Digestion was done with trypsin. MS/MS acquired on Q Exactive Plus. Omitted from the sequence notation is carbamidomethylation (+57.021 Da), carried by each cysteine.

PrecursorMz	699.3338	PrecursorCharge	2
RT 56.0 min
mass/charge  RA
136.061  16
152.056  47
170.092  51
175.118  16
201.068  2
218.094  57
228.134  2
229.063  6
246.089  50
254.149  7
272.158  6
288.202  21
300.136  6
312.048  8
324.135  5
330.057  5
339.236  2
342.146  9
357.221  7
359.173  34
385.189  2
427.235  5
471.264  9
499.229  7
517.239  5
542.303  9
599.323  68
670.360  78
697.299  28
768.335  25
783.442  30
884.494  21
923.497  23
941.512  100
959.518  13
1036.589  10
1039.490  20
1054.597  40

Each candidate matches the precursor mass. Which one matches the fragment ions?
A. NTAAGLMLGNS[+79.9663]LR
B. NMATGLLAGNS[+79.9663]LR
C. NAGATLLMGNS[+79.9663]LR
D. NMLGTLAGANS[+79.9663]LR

D
Ion types: b and y; matched: 2 for A, 4 for B, 2 for C and 8 for D.

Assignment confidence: almost certain, 99%
Matched peaks: 175.12 y1, 218.09 a2, 229.06 b2-NH3, 246.09 b2, 254.15 internal LGT-H2O, 272.16 internal LGT, 288.20 y2, 342.15 b3-NH3, 357.22 y3-H3PO4, 359.17 b3, 471.26 y4-H3PO4, 499.23 b5-H2O, 517.24 b5, 542.30 y5-H3PO4, 599.32 y6-H3PO4, 670.36 y7-H3PO4, 697.30 y6, 768.34 y7, 783.44 y8-H3PO4, 884.49 y9-H3PO4, 941.51 y10-H3PO4, 1039.49 y10, 1054.60 y11-H3PO4